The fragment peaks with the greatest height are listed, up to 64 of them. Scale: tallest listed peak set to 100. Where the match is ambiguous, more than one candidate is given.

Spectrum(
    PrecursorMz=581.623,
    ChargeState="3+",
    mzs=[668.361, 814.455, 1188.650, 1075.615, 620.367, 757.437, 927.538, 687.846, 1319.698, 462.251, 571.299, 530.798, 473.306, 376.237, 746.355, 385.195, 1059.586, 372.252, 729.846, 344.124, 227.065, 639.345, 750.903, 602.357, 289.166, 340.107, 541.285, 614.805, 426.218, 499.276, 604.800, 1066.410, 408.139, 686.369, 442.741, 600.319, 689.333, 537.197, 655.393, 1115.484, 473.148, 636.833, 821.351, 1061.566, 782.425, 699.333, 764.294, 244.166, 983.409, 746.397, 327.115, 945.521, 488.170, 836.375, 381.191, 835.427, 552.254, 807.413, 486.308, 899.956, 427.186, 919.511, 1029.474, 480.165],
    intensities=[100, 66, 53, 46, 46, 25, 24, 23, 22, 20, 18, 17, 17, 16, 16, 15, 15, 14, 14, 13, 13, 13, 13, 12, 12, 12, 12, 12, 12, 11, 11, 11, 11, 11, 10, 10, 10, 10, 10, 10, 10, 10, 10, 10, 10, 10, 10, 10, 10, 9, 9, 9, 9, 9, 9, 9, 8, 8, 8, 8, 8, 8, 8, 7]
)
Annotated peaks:
y2	244.166
y4	473.306
y5	620.367
y6	757.437
y7	814.455
y8	927.538
y10	1188.650
y11++	668.361
y13++	807.413
b3	408.139
y5-H2O	602.357
b2-H2O	227.065
b4-H2O	537.197
Top candidate: EDYFNFLGHFTKPK
Confidence: confident, 99%
Alternatives: none close
Mods: none
Molecular formula: C84H115N19O22
Matched intensity: 39%
Backbone bonds with an ion: 9 of 13
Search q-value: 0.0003
Source protein: EF-hand calcium-binding domain-containing protein 6 (Efcab6, Q6P1E8)
Organism: Mus musculus
Residues whose order the peaks leave open: D2-Y3, N5-F6, T11-K12, P13-K14

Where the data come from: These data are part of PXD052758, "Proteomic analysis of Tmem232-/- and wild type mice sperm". The sample under study is from Mus musculus. The sample: material: sperm from caudal epididymis; time: 8 weeks old; multiplexed genotypes: Tmem232 knockout and wild type. Proteins were cut into peptides with trypsin. Which instrument? timsTOF Pro. Charge deconvolution was applied to those fragments whose charge was readable.